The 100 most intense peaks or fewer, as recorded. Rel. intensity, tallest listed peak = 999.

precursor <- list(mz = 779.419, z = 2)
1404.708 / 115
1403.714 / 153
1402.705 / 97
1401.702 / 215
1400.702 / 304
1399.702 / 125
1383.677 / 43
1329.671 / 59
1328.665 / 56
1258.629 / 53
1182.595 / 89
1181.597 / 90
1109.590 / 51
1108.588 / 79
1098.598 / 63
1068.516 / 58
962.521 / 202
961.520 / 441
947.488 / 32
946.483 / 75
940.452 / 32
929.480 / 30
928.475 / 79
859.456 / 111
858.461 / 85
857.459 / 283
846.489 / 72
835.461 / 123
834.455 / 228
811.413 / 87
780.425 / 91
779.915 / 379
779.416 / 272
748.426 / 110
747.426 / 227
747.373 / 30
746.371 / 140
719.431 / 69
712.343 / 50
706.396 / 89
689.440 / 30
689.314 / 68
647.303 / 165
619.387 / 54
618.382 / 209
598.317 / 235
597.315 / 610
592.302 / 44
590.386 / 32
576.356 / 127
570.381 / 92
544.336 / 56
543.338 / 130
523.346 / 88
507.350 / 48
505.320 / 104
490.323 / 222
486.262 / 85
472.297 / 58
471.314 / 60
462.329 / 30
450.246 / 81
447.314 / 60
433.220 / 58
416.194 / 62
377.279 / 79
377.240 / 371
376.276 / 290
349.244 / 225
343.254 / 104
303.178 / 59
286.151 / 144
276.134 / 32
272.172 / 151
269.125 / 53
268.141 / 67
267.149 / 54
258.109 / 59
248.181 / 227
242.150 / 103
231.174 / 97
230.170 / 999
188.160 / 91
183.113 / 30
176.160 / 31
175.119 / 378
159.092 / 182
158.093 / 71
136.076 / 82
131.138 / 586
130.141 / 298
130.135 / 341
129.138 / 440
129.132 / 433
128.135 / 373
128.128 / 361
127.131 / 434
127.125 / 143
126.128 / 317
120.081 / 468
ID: (tmt)-FLQEVDFFQR
Conf.: near certain, 99%
PTMs: a TMT 6/10/11-plex tag on the N-terminus | Elemental formula: C71[13C]4H109N16[15N]O19 | Monoisotopic mass: 1556.8190 Da | Backbone bonds with an ion: 9 of 9 | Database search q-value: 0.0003 | Protein match: Integrator complex subunit 4 (INTS4, Q96HW7) | Location: 754-763 | Protein's organism: Homo sapiens
Marked peaks:
immonium F	120.081
tag reporter	126.128
tag reporter	127.125
tag reporter	127.131
tag reporter	128.128
tag reporter	128.135
tag reporter	129.132
tag reporter	129.138
tag reporter	130.135
tag reporter	130.141
tag reporter	131.138
y1-NH3	158.093
y1	175.119
whole tag	230.170
whole tag isotope	231.174
y2-NH3	286.151
y2	303.178
a1	349.244
b1	377.240
y3-NH3	433.220
y3	450.246
a2	462.329
b2	490.323
a3	590.386
y4	597.315
y4 isotope	598.317
b3	618.382
b3 isotope	619.387
y5	712.343
a4	719.431
b4	747.426
b4 isotope	748.426
precursor(2+)	779.416
precursor(2+) isotope	779.915
y6	811.413
b5	846.489
y7	940.452
b6	961.520
b6 isotope	962.521
y8	1068.516
b7	1108.588
b7 isotope	1109.590
y9	1181.597
y9 isotope	1182.595

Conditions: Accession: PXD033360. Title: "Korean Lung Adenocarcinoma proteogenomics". Organism of origin: Homo sapiens. The sample: material: lung tissue; clinical group: never-smoker lung adenocarcinoma without EGFR or ALK alteration; extract: tryptic peptides, high-pH reversed-phase fraction, global proteome; fraction: 11. Digested with trypsin. Instrument = Q Exactive; fragmentation = HCD.